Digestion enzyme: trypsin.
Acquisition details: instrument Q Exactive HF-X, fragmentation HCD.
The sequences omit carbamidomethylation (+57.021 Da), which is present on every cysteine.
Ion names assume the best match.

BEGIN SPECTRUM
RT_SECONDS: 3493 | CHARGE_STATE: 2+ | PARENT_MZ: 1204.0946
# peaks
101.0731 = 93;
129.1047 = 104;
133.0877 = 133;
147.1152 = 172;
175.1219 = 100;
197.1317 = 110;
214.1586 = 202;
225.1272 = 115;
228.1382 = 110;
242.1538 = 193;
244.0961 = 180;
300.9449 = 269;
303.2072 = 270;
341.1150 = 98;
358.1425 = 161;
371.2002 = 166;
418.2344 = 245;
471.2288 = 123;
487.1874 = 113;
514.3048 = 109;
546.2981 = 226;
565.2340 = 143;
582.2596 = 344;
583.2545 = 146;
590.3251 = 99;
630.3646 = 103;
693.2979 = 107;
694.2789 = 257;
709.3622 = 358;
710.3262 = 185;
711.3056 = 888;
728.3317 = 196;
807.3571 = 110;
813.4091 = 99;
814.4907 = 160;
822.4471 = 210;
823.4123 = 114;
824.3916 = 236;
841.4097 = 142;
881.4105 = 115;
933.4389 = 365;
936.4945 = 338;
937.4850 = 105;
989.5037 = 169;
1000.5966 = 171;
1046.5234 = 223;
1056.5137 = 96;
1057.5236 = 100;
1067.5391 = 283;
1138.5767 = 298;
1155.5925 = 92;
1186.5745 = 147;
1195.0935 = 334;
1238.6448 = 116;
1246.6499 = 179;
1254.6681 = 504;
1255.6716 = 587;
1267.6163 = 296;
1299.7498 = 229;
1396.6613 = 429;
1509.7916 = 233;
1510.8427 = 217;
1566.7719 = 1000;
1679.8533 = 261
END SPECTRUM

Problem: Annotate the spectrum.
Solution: 101.0731 a1, 129.1047 y1-H2O, 147.1152 y1, 214.1586 a2, 225.1272 b2-NH3, 228.1382 internal NL, 242.1538 b2, 244.0961 internal EN, 303.2072 y3, 358.1425 internal ENN, 371.2002 b3, 418.2344 y4, 471.2288 internal LENN, 487.1874 internal ENNE, 546.2981 y5, 582.2596 b5-NH3, 709.3622 y6, 710.3262 b6-H2O, 711.3056 b6-NH3, 728.3317 b6, 822.4471 y7, 823.4123 b7-H2O, 824.3916 b7-NH3, 841.4097 b7, 881.4105 b8-NH3, 936.4945 y8, 1067.5391 y9, 1138.5767 y10, 1195.0935 p-H2O 2+, 1267.6163 y11, 1396.6613 y12, 1566.7719 y14, 1679.8533 y15

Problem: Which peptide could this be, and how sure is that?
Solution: QLENNEIGLEEAMNLYQN(+0.98)GVK (0.99)

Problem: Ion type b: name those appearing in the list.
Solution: b2, b3, b6 and b7.

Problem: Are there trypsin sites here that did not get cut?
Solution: Missed cleavages: none.

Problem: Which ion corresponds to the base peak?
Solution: The signal at m/z 1566.7719 is annotated y14: the last 14 residues (GLEEAMNLYQNGVK), charge 1+.